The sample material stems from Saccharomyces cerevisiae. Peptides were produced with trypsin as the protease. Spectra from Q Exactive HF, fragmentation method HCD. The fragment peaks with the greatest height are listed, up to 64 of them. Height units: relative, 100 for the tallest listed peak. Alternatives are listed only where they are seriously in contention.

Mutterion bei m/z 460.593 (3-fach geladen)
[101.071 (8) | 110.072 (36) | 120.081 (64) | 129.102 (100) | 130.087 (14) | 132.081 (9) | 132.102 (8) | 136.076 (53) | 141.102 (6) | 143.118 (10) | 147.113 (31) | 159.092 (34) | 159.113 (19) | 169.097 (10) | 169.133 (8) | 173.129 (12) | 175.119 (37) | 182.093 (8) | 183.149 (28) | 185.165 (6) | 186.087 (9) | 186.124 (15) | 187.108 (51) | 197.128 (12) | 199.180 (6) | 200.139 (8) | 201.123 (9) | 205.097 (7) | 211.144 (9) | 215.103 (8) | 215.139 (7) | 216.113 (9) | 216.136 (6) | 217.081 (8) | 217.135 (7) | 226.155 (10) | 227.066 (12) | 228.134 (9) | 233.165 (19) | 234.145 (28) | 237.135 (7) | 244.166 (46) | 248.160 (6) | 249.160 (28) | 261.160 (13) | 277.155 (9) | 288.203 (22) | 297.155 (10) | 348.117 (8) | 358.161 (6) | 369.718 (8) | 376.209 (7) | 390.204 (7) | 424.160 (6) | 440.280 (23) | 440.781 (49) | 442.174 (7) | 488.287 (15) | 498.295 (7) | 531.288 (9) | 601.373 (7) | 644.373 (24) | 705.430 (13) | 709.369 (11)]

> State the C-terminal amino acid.
Residue: lysine (K).

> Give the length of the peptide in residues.
12 residues.

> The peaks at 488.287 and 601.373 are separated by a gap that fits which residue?
A residue mass of 113.084, that of leucine or isoleucine (L/I), matches the observed gap of 113.086.

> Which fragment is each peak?
* 110.072 = Imm-H
* 120.081 = Imm-F
* 129.102 = y1-H2O
* 130.087 = y1-NH3
* 141.102 = b3-H2O++
* 147.113 = y1
* 169.097 = b2-NH3
* 186.124 = b2
* 226.155 = y2-H2O
* 244.166 = y2
* 358.161 = int(LED)
* 369.718 = y6++
* 390.204 = b7++
* 488.287 = y4
* 601.373 = y5

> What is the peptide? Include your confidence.
  GKLEDVHLPFPK (almost certain, 99%)